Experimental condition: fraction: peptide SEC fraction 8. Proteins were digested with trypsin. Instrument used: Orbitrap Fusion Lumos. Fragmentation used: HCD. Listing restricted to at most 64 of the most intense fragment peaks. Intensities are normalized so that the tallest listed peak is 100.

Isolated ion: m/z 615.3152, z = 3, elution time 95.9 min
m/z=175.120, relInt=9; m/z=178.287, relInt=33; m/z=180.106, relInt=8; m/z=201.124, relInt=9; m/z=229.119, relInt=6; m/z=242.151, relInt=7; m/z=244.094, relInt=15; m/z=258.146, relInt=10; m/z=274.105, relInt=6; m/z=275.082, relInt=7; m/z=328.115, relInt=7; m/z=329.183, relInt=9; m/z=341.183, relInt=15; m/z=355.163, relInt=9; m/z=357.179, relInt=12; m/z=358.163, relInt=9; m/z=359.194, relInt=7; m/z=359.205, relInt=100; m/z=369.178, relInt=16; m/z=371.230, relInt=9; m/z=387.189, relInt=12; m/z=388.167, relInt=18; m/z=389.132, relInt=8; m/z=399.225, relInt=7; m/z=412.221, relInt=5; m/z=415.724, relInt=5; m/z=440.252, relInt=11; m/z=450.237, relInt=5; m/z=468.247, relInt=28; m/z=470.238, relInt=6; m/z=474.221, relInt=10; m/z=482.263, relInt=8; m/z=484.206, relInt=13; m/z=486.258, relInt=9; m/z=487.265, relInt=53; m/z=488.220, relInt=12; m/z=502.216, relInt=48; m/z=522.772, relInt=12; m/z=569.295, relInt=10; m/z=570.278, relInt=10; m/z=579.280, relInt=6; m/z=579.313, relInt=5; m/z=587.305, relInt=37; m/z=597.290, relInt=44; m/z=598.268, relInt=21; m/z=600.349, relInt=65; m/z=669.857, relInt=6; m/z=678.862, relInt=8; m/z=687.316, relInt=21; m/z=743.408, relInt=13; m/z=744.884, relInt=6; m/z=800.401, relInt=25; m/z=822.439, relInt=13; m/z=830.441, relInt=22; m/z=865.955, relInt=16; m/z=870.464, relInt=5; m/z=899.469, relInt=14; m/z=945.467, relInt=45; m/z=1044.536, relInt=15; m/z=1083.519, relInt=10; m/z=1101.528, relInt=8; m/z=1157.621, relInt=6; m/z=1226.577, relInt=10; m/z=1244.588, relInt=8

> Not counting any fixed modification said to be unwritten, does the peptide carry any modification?
Yep: methylation on E12.

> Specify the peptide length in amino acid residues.
Residues: 17.

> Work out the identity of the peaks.
175.120 = y1 +R, 359.205 = y3 +PS, 180.106 = y3++, 487.265 = y4 +Q, 600.349 = y5 +L, 743.408 = y6 +E[Methyl], 830.441 = y7 +S, 415.724 = y7++, 945.467 = y8 +D, 1044.536 = y9 +V, 522.772 = y9++, 1157.621 = y10 +L, 579.313 = y10++, 678.862 = y12++ +QA, 244.094 = b3 +GAD, 357.179 = b4 +L, 488.220 = b5 +M, 687.316 = b7 +QA, 800.401 = b8 +L, 899.469 = b9 +V, 1101.528 = b11 +DS, 1244.588 = b12 +E[Methyl], 470.238 = y4-NH3, 669.857 = y12-H2O++, 598.268 = b6-H2O, 1083.519 = b11-H2O, 1226.577 = b12-H2O, 329.183 = a4, 201.124 = internal DL-CO, 229.119 = internal DL, 242.151 = internal LQ, 399.225 = internal ALVD, 482.263 = internal E[Methyl]LQP

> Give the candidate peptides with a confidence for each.
GADLMQALVDSE[Methyl]LQPSR - 90%

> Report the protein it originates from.
Tyrosine--tRNA ligase (tyrS, P0AGK0), residues 356 to 372.

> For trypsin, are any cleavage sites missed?
Missed cleavages: none.

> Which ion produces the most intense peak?
Ion y3 is the peak at m/z 359.205: the last 3 residues (PSR), charge 1+.

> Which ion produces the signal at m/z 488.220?
The annotation at m/z 488.220 is b5, which stands for the first 5 residues (GADLM), charge 1+.